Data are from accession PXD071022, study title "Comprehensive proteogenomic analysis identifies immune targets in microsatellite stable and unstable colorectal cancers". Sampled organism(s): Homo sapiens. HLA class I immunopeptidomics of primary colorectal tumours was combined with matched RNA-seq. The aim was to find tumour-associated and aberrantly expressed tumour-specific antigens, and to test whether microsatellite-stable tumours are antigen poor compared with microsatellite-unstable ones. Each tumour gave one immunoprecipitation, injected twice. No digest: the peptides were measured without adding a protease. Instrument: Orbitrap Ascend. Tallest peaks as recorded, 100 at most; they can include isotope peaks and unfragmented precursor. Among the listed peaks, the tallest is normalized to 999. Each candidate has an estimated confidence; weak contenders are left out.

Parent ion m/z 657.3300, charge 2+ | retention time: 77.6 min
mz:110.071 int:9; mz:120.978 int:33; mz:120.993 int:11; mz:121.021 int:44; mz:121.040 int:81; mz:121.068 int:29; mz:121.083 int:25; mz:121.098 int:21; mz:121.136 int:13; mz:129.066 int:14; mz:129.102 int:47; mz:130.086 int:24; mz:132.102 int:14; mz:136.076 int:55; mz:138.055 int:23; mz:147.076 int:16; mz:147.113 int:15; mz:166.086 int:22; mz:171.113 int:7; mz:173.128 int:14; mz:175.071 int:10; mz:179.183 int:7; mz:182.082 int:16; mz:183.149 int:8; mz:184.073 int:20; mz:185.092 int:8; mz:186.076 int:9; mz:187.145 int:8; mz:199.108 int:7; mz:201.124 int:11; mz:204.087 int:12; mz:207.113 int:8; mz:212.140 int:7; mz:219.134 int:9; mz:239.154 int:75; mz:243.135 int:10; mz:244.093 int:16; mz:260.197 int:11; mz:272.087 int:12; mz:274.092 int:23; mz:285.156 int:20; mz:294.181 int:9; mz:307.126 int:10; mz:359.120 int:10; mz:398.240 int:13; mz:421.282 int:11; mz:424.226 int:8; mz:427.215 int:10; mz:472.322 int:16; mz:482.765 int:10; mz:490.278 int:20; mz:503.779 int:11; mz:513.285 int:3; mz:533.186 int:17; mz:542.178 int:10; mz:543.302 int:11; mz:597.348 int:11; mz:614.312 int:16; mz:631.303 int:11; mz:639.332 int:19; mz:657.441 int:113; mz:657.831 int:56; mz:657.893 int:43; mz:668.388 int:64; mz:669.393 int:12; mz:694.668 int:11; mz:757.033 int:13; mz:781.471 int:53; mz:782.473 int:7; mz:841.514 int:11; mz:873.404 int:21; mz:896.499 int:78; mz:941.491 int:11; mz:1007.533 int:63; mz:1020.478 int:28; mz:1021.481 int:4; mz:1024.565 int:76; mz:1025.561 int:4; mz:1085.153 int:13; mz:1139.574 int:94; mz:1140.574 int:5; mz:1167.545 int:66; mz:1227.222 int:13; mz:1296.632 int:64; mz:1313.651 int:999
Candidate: SSDQDIARFFK
Confidence: near certain
Other possibilities: none close
Formula: C58H88N16O19; Error: +3.3 ppm
Labelled peaks:
mz,ion
1313.65,prec
1139.57,y(9)
896.50,y(7)
1024.57,y(8)
1167.55,b(10)
668.39,y(5)
1007.53,y(8)-NH3
781.47,y(6)
129.10,y(1)-H2O
1020.48,b(9)
130.09,y(1)-NH3
873.40,b(8)
533.19,b(5)
147.08,a(2)
147.11,y(1)
272.09,b(3)-H2O
669.39,y(5) iso1
597.35,y(4)
503.78,y(8)-H2O++
359.12,int(DQD)
175.07,b(2)
294.18,y(2)
424.23,y(3)-NH3
782.47,y(6) iso1
1140.57,y(9) iso1
1025.56,y(8) iso1
1021.48,b(9) iso1